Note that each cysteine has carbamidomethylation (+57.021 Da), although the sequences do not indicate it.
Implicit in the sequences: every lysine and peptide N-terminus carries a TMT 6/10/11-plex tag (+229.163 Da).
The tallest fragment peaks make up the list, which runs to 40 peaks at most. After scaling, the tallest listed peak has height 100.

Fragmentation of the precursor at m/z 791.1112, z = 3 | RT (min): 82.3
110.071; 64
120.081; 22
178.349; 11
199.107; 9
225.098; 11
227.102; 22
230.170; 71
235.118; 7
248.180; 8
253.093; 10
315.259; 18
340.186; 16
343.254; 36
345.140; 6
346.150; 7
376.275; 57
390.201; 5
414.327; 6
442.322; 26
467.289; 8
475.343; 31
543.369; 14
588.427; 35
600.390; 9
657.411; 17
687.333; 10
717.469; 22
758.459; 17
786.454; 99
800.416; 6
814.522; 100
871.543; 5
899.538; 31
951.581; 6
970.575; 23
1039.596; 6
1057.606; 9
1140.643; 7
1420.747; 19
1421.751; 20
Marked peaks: 376.275: y(1), 475.343: y(2), 588.427: y(3), 717.469: y(4), 814.522: y(5), 951.581: y(6), 343.254: b(1), 442.322: b(2), 543.369: b(3), 600.390: b(4), 657.411: b(5), 786.454: b(6), 899.538: b(7), 970.575: b(8), 1057.606: b(9), 1420.747: b(12), 467.289: y(6)-18(2+), 1039.596: b(9)-18, 1140.643: b(10)-18, 315.259: a(1), 414.327: a(2), 758.459: a(6), 871.543: a(7), 199.107: internal-PE-28, 225.098: internal-DH-28, 227.102: internal-PE, 235.118: internal-HP, 253.093: internal-DH, 340.186: internal-PEL, 345.140: internal-TGGE, 110.071: immonium H, 120.081: immonium F, 230.170: cleaved tag, 1421.751: b(12)+i
Sequences that fit:
1) LVTGGEIASTFDHPELVK (confidence 99%)
Formula: C102[13C]8H177N23[15N]2O32 | Backbone bonds with an ion: 15 of 17 | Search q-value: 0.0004 | Cleavage: one end was not made by the enzyme | Order not shown by the fragments: T10-D12

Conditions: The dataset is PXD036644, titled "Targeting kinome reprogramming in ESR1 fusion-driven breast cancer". Species listed for the study: Homo sapiens and Mus musculus. Sample conditions: material: patient-derived xenograft tumor; clinical group: ER-positive breast cancer; fraction: 04. Proteolysis: trypsin. Instrument and fragmentation method: LTQ Orbitrap, HCD.